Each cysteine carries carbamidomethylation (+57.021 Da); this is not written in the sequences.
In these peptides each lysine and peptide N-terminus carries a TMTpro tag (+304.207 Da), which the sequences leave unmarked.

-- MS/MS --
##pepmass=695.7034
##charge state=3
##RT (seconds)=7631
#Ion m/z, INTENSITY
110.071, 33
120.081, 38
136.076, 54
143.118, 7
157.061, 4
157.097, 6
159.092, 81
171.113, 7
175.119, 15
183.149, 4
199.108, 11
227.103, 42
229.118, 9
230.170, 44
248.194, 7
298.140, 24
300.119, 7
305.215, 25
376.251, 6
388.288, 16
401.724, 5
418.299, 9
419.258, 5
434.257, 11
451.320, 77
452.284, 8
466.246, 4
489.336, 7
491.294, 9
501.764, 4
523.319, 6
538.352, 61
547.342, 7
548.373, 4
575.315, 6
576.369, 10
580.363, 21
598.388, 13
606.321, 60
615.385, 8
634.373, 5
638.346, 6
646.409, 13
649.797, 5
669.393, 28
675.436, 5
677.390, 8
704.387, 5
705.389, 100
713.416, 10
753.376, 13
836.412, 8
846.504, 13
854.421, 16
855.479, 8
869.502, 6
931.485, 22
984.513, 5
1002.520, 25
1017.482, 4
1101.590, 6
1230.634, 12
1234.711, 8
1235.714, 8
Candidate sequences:
#1 WDVPEAVEWMSK | 99%
Modified residues: only the fixed ones
Molecular formula: C84[13C]14H147N17[15N]4O26S
Monoisotopic mass: 2084.0898 Da
Mass error: -0.7 ppm
Matched intensity: 56%
Bond coverage: 10 of 11
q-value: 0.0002
Protein: Mitochondrial enolase superfamily member 1 (ENOSF1, Q7L5Y1)
Location: 255-266
Species: Homo sapiens
Neutral mass: 2084.088 Da
Marked peaks:
m/z 143.118: int. AV-CO
m/z 159.092: Imm-W
m/z 171.113: int. AV
m/z 199.108: int. PE-CO
m/z 227.103: int. PE
m/z 229.118: int. VE
m/z 298.140: int. PEA
m/z 305.215: whole tag
m/z 451.320: y1
m/z 491.294: b1
m/z 538.352: y2
m/z 606.321: b2
m/z 669.393: y3
m/z 677.390: a3
m/z 705.389: b3
m/z 855.479: y4
m/z 931.485: b5
m/z 984.513: y5
m/z 1002.520: b6
m/z 1101.590: b7
m/z 1230.634: b8
Looks chimeric with: FADDTYTESYISTIGVDFK (4+, m/z 695.86): b2 523.319, y2 598.388, b3 638.346, y3 713.416, b4 753.376, b5 854.421, y5 869.502, b6 1017.482

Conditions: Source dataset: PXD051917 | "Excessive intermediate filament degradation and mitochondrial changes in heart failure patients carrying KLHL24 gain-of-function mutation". Sample from Homo sapiens. The protein sample was treated with trypsin for digestion. Which instrument and fragmentation? Orbitrap Exploris 480 and HCD.